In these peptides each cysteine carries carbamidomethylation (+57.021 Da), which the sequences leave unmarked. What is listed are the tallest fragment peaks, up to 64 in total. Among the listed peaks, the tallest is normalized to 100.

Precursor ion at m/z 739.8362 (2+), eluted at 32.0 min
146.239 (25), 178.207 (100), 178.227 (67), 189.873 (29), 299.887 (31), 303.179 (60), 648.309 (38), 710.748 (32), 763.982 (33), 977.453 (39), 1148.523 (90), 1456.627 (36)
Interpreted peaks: 1148.523 is y9, 303.179 is y2, 977.453 is y7
Match: GCLGNSK(gg)TEDQR
ID confidence: strong
Mods: a diglycine remnant of ubiquitin on K7
Elemental formula: C56H95N21O24S
Precursor error: -0.1 ppm
Matched intensity: 33%
Bond coverage: 3 of 11
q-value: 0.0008
From protein: Guanine nucleotide-binding protein G(s) subunit alpha isoforms short (GNAS, P63092)
Position in protein: 2-13
Taxon: Homo sapiens
Observed mass: 1477.658 Da
Order not shown by the fragments: G1-L3, G4-N5, S6-D10, Q11-R12

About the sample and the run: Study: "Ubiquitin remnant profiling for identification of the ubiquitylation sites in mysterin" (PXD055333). The sample under study is from Homo sapiens. Proteins were subjected to digestion with trypsin. Instrument used: Orbitrap Fusion Lumos. Fragmentation used: HCD.